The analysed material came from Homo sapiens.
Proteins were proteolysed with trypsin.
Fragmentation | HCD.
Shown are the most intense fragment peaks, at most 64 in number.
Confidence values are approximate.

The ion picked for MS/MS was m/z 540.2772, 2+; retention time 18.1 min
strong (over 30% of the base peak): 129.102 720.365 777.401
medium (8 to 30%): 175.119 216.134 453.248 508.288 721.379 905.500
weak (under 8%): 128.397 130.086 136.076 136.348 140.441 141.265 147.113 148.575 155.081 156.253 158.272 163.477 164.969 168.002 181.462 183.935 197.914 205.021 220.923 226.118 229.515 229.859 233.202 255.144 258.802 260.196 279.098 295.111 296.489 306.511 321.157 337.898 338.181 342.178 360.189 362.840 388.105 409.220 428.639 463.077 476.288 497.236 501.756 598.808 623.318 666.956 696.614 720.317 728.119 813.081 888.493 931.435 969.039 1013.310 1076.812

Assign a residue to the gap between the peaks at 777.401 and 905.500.
Subtraction gives 128.099, which matches the residue mass of lysine (K) (128.095).

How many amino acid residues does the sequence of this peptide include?
10 amino acid residues.

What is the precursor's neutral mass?
Multiplying (m/z − 1.00728) by 2 gives a neutral mass of 1078.540 Da.

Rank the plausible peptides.
- SSKGPDVAYR (99%)

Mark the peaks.
136.076,Y immonium
155.081,int(GP)
175.119,y1
216.134,int(SK)
321.157,y2-NH3
338.181,y2
342.178,b4-H2O
360.189,b4
409.220,y3
453.248,y8 2+
508.288,y4
623.318,y5
720.365,y6
777.401,y7
905.500,y8

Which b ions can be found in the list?
b4.

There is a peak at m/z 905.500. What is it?
The annotation at m/z 905.500 is y8, which stands for the last 8 residues (KGPDVAYR), charge 1+.

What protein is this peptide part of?
Collagen alpha-1(V) chain (COL5A1, P20908), residues 67 to 76.

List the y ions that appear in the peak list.
y1, y2, y3, y4, y5, y6, y7 and y8.